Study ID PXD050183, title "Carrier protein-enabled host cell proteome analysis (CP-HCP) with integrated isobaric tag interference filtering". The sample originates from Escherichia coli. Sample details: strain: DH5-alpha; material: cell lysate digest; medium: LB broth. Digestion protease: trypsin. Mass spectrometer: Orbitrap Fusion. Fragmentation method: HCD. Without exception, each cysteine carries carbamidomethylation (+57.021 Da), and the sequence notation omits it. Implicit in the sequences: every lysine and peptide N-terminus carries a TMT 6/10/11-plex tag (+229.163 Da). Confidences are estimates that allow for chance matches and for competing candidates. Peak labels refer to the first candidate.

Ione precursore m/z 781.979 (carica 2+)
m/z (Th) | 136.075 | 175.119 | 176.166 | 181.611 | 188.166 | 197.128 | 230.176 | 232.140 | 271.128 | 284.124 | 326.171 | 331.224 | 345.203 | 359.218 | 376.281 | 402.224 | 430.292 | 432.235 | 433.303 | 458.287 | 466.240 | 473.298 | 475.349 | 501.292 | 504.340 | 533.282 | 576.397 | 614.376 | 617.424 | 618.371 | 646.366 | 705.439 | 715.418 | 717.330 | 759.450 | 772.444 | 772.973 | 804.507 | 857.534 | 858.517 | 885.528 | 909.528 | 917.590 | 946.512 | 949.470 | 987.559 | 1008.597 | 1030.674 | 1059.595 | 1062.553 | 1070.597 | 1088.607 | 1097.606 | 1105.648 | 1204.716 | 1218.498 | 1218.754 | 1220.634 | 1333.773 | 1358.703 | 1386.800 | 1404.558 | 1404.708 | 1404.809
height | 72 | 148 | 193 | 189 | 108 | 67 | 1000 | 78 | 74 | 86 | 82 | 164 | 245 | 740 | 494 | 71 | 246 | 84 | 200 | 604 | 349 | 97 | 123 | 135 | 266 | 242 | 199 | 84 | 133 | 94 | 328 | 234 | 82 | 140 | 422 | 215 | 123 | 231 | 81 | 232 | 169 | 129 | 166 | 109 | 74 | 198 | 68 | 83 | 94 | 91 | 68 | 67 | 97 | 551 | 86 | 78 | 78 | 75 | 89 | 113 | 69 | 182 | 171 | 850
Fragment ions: 376.281 y1, 475.349 y2, 576.397 y3, 705.439 y4, 804.507 y5, 917.590 y6, 1030.674 y7, 1218.754 y9, 345.203 b1, 432.235 b2, 533.282 b3, 646.366 b4, 759.450 b5, 858.517 b6, 987.559 b7, 1088.607 b8, 1070.597 b8-H2O, 618.371 a4, 772.973 precursor-H2O++
Candidate: DSTLLVETVK
Probability: 99%
Mods: only the fixed ones | Monoisotopic mass: 1561.9333 Da | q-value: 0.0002 | From protein: Protein/nucleic acid deglycase 3 (yajL, Q46948) | Position in protein: 84-93